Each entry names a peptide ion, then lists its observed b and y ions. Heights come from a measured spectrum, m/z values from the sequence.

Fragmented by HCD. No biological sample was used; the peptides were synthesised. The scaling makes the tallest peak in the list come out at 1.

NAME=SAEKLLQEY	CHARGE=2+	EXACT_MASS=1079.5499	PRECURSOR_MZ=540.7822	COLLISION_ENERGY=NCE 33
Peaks
Mz=159.076 relInt=0.270 ann=b2; Mz=182.081 relInt=1.000 ann=y1; Mz=288.119 relInt=0.070 ann=b3; Mz=311.124 relInt=0.040 ann=y2
Mz=385.724 relInt=0.020 ann=b7^2; Mz=416.214 relInt=0.070 ann=b4; Mz=439.182 relInt=0.030 ann=y3; Mz=529.298 relInt=0.220 ann=b5
Mz=642.382 relInt=0.230 ann=b6; Mz=770.441 relInt=0.150 ann=b7; Mz=793.445 relInt=0.070 ann=y6; Mz=899.483 relInt=0.100 ann=b8
Mz=922.488 relInt=0.130 ann=y7

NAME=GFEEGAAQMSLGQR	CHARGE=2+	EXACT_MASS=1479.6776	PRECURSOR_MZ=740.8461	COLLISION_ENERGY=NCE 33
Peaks
Mz=175.119 relInt=0.200 ann=y1; Mz=205.097 relInt=0.560 ann=b2; Mz=303.178 relInt=0.070 ann=y2; Mz=334.140 relInt=0.200 ann=b3
Mz=360.199 relInt=0.360 ann=y3; Mz=463.182 relInt=0.050 ann=b4; Mz=473.283 relInt=0.210 ann=y4; Mz=520.204 relInt=0.030 ann=b5
Mz=560.315 relInt=0.560 ann=y5; Mz=591.241 relInt=0.070 ann=b6; Mz=662.278 relInt=0.050 ann=b7; Mz=691.356 relInt=0.680 ann=y6
Mz=790.337 relInt=0.020 ann=b8; Mz=819.414 relInt=0.670 ann=y7; Mz=890.451 relInt=0.980 ann=y8; Mz=921.377 relInt=0.010 ann=b9
Mz=961.488 relInt=0.340 ann=y9; Mz=1018.510 relInt=1.000 ann=y10; Mz=1147.552 relInt=0.450 ann=y11; Mz=1276.595 relInt=0.140 ann=y12

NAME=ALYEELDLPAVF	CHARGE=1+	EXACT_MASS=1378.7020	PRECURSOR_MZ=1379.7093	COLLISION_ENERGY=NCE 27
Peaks
Mz=166.086 relInt=0.020 ann=y1; Mz=185.128 relInt=0.040 ann=b2; Mz=265.155 relInt=0.090 ann=y2; Mz=348.192 relInt=0.110 ann=b3
Mz=433.245 relInt=0.330 ann=y4; Mz=477.234 relInt=0.210 ann=b4; Mz=546.329 relInt=0.110 ann=y5; Mz=606.277 relInt=0.400 ann=b5
Mz=719.361 relInt=0.290 ann=b6; Mz=834.388 relInt=1.000 ann=b7; Mz=947.472 relInt=0.260 ann=b8; Mz=1044.525 relInt=0.040 ann=b9
Mz=1115.562 relInt=0.050 ann=b10; Mz=1214.630 relInt=0.040 ann=b11

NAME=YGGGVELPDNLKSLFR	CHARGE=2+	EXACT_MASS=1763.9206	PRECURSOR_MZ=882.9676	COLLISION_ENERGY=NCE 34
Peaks
Mz=175.119 relInt=0.070 ann=y1; Mz=221.092 relInt=0.020 ann=b2; Mz=278.114 relInt=0.030 ann=b3; Mz=322.187 relInt=0.030 ann=y2
Mz=335.135 relInt=0.100 ann=b4; Mz=434.203 relInt=0.050 ann=b5; Mz=435.271 relInt=0.010 ann=y3; Mz=522.303 relInt=0.090 ann=y4
Mz=545.306 relInt=0.100 ann=y9^2; Mz=563.246 relInt=0.050 ann=b6; Mz=601.848 relInt=0.030 ann=y10^2; Mz=650.398 relInt=0.060 ann=y5
Mz=666.370 relInt=0.010 ann=y11^2; Mz=676.330 relInt=0.030 ann=b7; Mz=763.482 relInt=0.040 ann=y6; Mz=772.925 relInt=0.020 ann=y14^2
Mz=801.436 relInt=0.020 ann=y15^2; Mz=877.525 relInt=0.190 ann=y7; Mz=992.552 relInt=0.070 ann=y8; Mz=1089.605 relInt=1.000 ann=y9
Mz=1202.689 relInt=0.200 ann=y10; Mz=1331.732 relInt=0.250 ann=y11; Mz=1430.800 relInt=0.020 ann=y12; Mz=1544.843 relInt=0.010 ann=y14